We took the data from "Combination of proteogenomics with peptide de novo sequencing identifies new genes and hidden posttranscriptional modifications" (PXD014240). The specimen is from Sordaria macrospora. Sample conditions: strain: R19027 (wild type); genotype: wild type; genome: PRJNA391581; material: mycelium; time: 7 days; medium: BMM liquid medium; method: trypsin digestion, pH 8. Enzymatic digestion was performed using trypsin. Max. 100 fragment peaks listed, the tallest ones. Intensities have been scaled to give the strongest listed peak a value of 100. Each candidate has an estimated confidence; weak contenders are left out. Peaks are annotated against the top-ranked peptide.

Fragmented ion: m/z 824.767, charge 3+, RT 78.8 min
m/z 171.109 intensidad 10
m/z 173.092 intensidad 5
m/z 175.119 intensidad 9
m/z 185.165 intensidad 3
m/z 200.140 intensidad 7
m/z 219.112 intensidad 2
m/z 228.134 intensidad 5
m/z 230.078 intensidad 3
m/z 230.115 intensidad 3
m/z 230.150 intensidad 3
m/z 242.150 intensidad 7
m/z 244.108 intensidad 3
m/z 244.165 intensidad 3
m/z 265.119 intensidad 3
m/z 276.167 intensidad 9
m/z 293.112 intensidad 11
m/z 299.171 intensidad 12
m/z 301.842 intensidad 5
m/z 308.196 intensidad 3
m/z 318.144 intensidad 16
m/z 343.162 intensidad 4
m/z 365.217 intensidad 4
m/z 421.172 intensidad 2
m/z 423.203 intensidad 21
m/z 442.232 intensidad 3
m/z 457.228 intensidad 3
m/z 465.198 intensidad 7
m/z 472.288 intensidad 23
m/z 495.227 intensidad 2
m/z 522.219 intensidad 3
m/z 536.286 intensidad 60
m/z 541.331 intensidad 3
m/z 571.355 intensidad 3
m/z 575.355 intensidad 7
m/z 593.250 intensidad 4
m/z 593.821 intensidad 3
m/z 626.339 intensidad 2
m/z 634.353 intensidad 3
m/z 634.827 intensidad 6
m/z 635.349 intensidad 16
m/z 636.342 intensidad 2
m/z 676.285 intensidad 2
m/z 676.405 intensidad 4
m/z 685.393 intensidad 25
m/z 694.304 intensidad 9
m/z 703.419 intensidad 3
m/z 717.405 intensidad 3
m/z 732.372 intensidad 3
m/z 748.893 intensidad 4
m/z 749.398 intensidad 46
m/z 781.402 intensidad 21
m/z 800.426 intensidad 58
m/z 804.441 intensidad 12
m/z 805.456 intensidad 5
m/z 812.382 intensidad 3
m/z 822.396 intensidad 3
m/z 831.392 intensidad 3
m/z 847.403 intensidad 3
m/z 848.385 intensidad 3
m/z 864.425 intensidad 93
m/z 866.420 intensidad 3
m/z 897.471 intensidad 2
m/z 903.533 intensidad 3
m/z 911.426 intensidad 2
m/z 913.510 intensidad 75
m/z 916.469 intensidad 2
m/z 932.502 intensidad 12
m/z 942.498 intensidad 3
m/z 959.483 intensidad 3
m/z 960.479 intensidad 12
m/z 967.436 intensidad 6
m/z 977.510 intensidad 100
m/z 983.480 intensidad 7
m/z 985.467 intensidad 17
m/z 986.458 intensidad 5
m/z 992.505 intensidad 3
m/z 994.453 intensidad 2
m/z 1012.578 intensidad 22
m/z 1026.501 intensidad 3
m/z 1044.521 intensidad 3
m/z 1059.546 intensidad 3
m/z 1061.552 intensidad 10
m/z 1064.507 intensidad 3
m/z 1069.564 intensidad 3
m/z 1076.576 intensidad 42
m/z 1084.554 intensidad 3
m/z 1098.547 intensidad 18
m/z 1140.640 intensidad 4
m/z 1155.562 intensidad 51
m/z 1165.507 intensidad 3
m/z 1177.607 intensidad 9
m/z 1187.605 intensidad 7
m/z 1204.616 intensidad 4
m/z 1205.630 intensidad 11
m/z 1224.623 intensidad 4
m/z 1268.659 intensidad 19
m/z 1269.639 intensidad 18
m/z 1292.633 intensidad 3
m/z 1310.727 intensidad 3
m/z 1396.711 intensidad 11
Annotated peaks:
m/z 175.12: y(1)+ +R
m/z 276.17: y(2)+ +T
m/z 423.20: y(3)+ +M[+15.9949]
m/z 536.29: y(4)+ +I
m/z 635.35: y(5)+ +V
m/z 749.40: y(6)+ +N
m/z 864.43: y(7)+ +D
m/z 977.51: y(8)+ +L
m/z 1076.58: y(9)+ +V
m/z 173.09: b(2)+ +AT
m/z 465.20: b(4)+ +YE
m/z 694.30: b(6)+ +QT
m/z 822.40: b(7)+ +K
m/z 985.47: b(8)+ +Y
m/z 1098.55: b(9)+ +L
m/z 1155.56: b(10)+ +G
m/z 1268.66: b(11)+ +L
m/z 634.83: b(11)++
m/z 1396.71: b(12)+ +Q
m/z 472.29: y(4)-CH4SO+
m/z 571.36: y(5)-CH4SO+
m/z 732.37: y(6)-NH3+
m/z 800.43: y(7)-CH4SO+
m/z 847.40: y(7)-NH3+
m/z 913.51: y(8)-CH4SO+
m/z 960.48: y(8)-NH3+
m/z 1012.58: y(9)-CH4SO+
m/z 1059.55: y(9)-NH3+
m/z 1140.64: y(10)-CH4SO+
m/z 1187.61: y(10)-NH3+
m/z 593.82: y(10)-H2O++
m/z 318.14: b(3)-H2O+
m/z 200.14: int. QV-CO
m/z 228.13: int. QV
m/z 230.08: int. DN
m/z 230.12: int. QT
m/z 230.15: int. TK
m/z 242.15: int. LQ
m/z 265.12: int. TY
m/z 293.11: int. YE
m/z 299.17: int. GLQ
m/z 343.16: int. LDN
m/z 421.17: int. YEQ
m/z 442.23: int. VLDN
m/z 522.22: int. TYEQ
Proposed peptides:
1. ATYEQTKYLGLQVLDNVIM[+15.9949]TR | 99%
PTMs: oxidation on M19
Molecular formula: C109H178N28O35S
Intensity explained: 75%
Backbone bonds with an ion: 17 of 20
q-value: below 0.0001
Source protein: Importin N-terminal domain-containing protein (SMACR_02502, A0A8S8ZG42)
Organism: Sordaria macrospora